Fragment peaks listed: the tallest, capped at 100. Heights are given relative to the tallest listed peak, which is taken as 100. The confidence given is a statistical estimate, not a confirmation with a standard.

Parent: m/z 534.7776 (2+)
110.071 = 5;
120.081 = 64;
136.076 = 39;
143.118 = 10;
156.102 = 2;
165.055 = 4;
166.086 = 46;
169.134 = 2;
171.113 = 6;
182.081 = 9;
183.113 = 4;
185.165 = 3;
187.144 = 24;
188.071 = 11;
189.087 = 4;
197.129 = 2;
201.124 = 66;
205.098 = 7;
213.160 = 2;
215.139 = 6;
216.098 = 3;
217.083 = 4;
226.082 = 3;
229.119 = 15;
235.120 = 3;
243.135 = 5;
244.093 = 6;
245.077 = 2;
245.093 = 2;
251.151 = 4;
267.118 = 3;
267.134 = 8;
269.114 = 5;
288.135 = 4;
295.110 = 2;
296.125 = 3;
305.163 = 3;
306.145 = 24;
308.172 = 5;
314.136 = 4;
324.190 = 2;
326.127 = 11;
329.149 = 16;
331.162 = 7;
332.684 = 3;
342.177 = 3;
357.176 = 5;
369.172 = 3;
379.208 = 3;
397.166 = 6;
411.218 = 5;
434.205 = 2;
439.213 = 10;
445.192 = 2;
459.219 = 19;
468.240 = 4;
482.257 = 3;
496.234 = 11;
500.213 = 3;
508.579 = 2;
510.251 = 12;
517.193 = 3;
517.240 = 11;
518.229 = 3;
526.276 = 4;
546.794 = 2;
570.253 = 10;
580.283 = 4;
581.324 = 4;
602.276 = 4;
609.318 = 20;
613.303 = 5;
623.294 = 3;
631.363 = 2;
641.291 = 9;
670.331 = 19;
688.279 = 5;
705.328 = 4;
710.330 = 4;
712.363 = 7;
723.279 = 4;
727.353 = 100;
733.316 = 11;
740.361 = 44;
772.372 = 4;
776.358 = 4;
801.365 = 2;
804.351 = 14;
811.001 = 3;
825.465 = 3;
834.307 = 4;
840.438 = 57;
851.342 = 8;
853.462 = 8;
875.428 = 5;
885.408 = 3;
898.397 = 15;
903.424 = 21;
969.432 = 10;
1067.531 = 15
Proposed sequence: DIIGGSFGRF - confident, 99%
Calculated monoisotopic mass: 1067.5400 Da; Precursor error: +0.6 ppm; Intensity explained: 38%; Precursor neutral mass: 1067.541 Da
Labelled peaks:
| m/z | ion |
|---|---|
| 120.081 | Imm-F |
| 166.086 | y1 |
| 201.124 | a2 |
| 229.119 | b2 |
| 305.163 | y2-NH3 |
| 324.190 | b3-H2O |
| 379.208 | y3 |
| 526.276 | y4 |
| 670.331 | y6 |
| 710.330 | y7-NH3 |
| 727.353 | y7 |
| 840.438 | y8 |

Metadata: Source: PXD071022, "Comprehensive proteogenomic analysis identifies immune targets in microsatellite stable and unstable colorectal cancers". The sample analysed here came from Homo sapiens. Sample details: material: primary tumor tissue (large intestine); clinical group: colorectal adenocarcinoma; extract: HLA class I peptides (W6/32 immunoprecipitation). Data were acquired on peptides that had not been treated with a protease. What were the spectra measured on? Orbitrap Ascend.